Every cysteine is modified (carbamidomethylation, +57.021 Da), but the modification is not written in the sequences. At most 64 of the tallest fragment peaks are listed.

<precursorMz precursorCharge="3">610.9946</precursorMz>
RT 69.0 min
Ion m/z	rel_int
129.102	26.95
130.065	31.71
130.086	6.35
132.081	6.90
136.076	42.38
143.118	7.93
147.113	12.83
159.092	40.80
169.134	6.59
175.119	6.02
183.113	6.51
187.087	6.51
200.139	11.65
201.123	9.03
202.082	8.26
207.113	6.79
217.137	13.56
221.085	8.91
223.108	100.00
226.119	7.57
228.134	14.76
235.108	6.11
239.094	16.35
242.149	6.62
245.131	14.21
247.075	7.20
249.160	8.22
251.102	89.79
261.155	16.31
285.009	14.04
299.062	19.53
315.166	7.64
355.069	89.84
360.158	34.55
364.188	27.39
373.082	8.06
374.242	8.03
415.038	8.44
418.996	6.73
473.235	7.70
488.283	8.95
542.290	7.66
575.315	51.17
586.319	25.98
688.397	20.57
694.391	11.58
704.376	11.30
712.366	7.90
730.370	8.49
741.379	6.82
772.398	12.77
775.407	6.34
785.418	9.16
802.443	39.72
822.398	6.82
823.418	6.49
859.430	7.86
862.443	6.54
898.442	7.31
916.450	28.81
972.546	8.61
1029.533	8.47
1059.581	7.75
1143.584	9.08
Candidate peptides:
#1 KQTDLWSGLNISNLNK (high, 99%)
Modifications: none
Elemental formula: C80H131N23O26
Calculated mass: 1829.9636 Da
Mass error: -0.9 ppm
Matched intensity: 34%
Backbone bonds with an ion: 12 of 15
Species: Segatella baroniae
Fragment assignments:
| m/z | ion |
|---|---|
| 147.11 | y1 |
| 261.16 | y2 |
| 374.24 | y3 |
| 488.28 | y4 |
| 575.32 | y5 |
| 688.40 | y6 |
| 802.44 | y7 |
| 972.55 | y9 |
| 1059.58 | y10 |
| 473.24 | b4 |
| 586.32 | b5 |
| 772.40 | b6 |
| 859.43 | b7 |
| 916.45 | b8 |
| 1029.53 | b9 |
| 1143.58 | b10 |
| 129.10 | y1-H2O |
| 130.09 | y1-NH3 |
| 785.42 | y7-NH3 |
| 898.44 | b8-H2O |
| 315.17 | internal-NIS |
| 159.09 | imm. W |

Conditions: The sample material stems from Segatella baroniae B14. Prevotella bryantii B14 was grown anaerobically with or without monensin (ethanol vehicle control) and sampled over 72 h for label-free proteomics. The design compares monensin-treated and control cultures across time points, with triplicate cultures. Digestion: trypsin. Fragment spectra were generated by HCD and measured on Q Exactive HF.